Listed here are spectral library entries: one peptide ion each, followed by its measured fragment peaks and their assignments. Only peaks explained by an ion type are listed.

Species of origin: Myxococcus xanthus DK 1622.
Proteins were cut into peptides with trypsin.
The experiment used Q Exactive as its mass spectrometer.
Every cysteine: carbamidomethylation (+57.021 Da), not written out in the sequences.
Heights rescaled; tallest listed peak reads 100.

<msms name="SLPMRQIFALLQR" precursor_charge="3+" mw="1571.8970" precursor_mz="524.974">
<peakList>
<peak mz="120.081" intensity="31" ion="imm(F)"/>
<peak mz="173.128" intensity="100" ion="a2"/>
<peak mz="175.119" intensity="28" ion="y1"/>
<peak mz="201.124" intensity="26" ion="b2"/>
<peak mz="416.261" intensity="27" ion="y3"/>
<peak mz="529.343" intensity="7" ion="y4"/>
<peak mz="600.381" intensity="24" ion="y5"/>
<peak mz="686.899" intensity="53" ion="y11 2+"/>
<peak mz="747.449" intensity="7" ion="y6"/>
</peakList>
</msms>
Certainty: 99%

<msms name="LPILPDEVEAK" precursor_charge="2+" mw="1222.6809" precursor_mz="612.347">
<peakList>
<peak mz="86.097" intensity="81" ion="imm(L/I)"/>
<peak mz="129.102" intensity="100" ion="y1-H2O"/>
<peak mz="130.086" intensity="12" ion="y1-NH3"/>
<peak mz="147.113" intensity="23" ion="y1"/>
<peak mz="183.149" intensity="36" ion="a2"/>
<peak mz="201.124" intensity="8" ion="y2-NH3"/>
<peak mz="211.144" intensity="50" ion="b2"/>
<peak mz="218.150" intensity="8" ion="y2"/>
<peak mz="324.228" intensity="25" ion="b3"/>
<peak mz="342.129" intensity="5" ion="int(PDE)"/>
<peak mz="409.316" intensity="4" ion="a4"/>
<peak mz="437.313" intensity="5" ion="b4"/>
<peak mz="441.195" intensity="4" ion="int(PDEV)"/>
<peak mz="446.263" intensity="4" ion="y4"/>
<peak mz="555.806" intensity="8" ion="y10 2+"/>
<peak mz="570.240" intensity="4" ion="int(PDEVE)"/>
<peak mz="575.303" intensity="4" ion="y5"/>
<peak mz="787.383" intensity="42" ion="y7"/>
<peak mz="900.466" intensity="21" ion="y8"/>
<peak mz="1013.551" intensity="8" ion="y9"/>
</peakList>
</msms>
Certainty: 98%

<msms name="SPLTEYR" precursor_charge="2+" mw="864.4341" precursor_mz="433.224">
<peakList>
<peak mz="70.066" intensity="77" ion="imm(P)"/>
<peak mz="74.061" intensity="8" ion="imm(T)"/>
<peak mz="84.045" intensity="10" ion="imm(E-H2O)"/>
<peak mz="86.097" intensity="100" ion="imm(L/I)"/>
<peak mz="102.055" intensity="6" ion="imm(E)"/>
<peak mz="112.087" intensity="3" ion="imm(R-NH3)"/>
<peak mz="136.076" intensity="8" ion="imm(Y)"/>
<peak mz="157.097" intensity="41" ion="a2"/>
<peak mz="158.091" intensity="5" ion="y1-NH3"/>
<peak mz="175.119" intensity="20" ion="y1"/>
<peak mz="183.149" intensity="19" ion="int(PL-CO)"/>
<peak mz="185.092" intensity="25" ion="b2"/>
<peak mz="187.144" intensity="10" ion="int(LT-CO)"/>
<peak mz="211.144" intensity="7" ion="int(PL)"/>
<peak mz="215.139" intensity="4" ion="int(LT)"/>
<peak mz="280.165" intensity="3" ion="b3-H2O"/>
<peak mz="298.177" intensity="3" ion="b3"/>
<peak mz="321.156" intensity="5" ion="y2-NH3"/>
<peak mz="338.182" intensity="21" ion="y2"/>
<peak mz="380.703" intensity="8" ion="y6-H2O 2+"/>
<peak mz="389.708" intensity="12" ion="y6 2+"/>
<peak mz="467.224" intensity="6" ion="y3"/>
<peak mz="568.273" intensity="40" ion="y4"/>
<peak mz="663.348" intensity="3" ion="y5-H2O"/>
<peak mz="681.357" intensity="30" ion="y5"/>
<peak mz="778.410" intensity="2" ion="y6"/>
</peakList>
</msms>
Certainty: 99%